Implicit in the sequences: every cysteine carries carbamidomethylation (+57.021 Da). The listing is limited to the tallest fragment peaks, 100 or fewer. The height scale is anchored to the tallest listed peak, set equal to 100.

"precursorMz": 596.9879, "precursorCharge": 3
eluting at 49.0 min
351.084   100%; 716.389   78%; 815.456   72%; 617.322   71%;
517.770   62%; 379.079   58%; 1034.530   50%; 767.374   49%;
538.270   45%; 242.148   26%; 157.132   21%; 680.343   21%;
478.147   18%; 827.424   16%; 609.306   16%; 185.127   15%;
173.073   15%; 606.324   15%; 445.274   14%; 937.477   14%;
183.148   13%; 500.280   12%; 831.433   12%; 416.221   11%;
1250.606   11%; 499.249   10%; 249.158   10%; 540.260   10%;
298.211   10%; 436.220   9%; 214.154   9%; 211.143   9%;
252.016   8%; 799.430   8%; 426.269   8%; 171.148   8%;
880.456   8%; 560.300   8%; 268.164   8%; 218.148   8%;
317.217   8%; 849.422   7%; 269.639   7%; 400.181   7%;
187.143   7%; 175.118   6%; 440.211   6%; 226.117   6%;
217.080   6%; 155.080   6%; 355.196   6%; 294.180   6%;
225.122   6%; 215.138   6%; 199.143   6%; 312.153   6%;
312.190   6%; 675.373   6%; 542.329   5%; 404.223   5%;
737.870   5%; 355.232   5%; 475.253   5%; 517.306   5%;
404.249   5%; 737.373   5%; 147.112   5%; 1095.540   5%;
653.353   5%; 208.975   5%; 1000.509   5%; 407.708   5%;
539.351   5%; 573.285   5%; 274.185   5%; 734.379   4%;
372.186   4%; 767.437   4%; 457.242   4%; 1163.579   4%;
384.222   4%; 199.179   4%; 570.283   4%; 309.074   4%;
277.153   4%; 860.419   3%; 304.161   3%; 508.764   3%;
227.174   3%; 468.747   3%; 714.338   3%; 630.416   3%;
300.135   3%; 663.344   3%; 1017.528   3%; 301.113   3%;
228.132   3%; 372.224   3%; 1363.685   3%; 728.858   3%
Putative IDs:
1. ALLQISEPGLSAAPHQ[Deamidated]R (99%)
Modified residues: deamidation on Q16 | Theoretical neutral mass: 1787.9530 Da | Precursor mass error: -6.2 ppm | Explained intensity: 32% | Cleavages seen: 14 of 16 | Measured neutral mass: 1787.942 Da
Ion assignments:
mz,ion
157.13,a2
175.12,y1
185.13,b2
268.16,internal PGL
269.64,y4^2
298.21,b3
304.16,y2
355.20,internal PGLS
355.23,internal LLQ
426.27,b4
508.76,y10-H2O^2
517.77,y10^2
538.27,y4
539.35,b5
573.29,y11-H2O^2
609.31,y5
680.34,y6
737.37,y14-H2O^2
737.87,y14-NH3^2
767.37,y7
880.46,y8
937.48,y9
1034.53,y10
1163.58,y11
1250.61,y12
1363.69,y13

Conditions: Protein cleavage by trypsin. Instrument and fragmentation method: Orbitrap Fusion Lumos, HCD.